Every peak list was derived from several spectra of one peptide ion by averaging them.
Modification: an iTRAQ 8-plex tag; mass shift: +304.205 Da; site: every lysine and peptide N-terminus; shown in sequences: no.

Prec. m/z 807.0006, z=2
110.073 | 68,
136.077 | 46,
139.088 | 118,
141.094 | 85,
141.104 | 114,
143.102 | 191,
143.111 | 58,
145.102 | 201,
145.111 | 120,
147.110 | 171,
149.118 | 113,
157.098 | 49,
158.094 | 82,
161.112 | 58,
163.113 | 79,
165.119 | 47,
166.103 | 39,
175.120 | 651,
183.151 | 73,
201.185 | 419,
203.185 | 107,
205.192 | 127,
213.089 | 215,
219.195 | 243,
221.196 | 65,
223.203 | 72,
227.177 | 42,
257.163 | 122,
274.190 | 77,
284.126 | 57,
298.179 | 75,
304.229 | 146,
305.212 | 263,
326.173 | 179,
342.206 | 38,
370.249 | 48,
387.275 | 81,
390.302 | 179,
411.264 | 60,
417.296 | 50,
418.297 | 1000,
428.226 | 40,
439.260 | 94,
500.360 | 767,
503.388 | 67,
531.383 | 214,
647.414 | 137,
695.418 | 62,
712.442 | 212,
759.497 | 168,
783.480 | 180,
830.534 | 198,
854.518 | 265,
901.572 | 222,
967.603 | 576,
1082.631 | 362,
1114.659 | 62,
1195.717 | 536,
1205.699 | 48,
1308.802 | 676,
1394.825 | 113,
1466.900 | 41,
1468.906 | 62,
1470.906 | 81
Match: LLDLAAPDIIVR - 99%
PTMs: only the fixed ones; Molecular formula: C67[13C]7H129N18[15N]O20; Share of listed intensity explained: 62%; Bonds covered: 10 of 11; Protein: DNA-directed RNA polymerase subunit beta' (rpoC, P0A8T7); Location: 282-293; Order not fixed by the main ion series: P7-D8
Peak annotations:
158.094 → y(1)-NH3
175.120 → y(1)
213.089 → int PD
227.177 → int II
257.163 → y(2)-NH3
274.190 → y(2)
284.126 → int APD
305.212 → intact tag
326.173 → int PDI
342.206 → int LDL
370.249 → y(3)-NH3
387.275 → y(3)
390.302 → a(1)
418.297 → b(1)
439.260 → int PDII
500.360 → y(4)
503.388 → a(2)
531.383 → b(2)
695.418 → y(6)-NH3
712.442 → y(6)
759.497 → b(4)
783.480 → y(7)
830.534 → b(5)
854.518 → y(8)
901.572 → b(6)
967.603 → y(9)
1082.631 → y(10)
1195.717 → y(11)

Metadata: The analysed material came from Escherichia coli. Note that fragmentation was by HCD.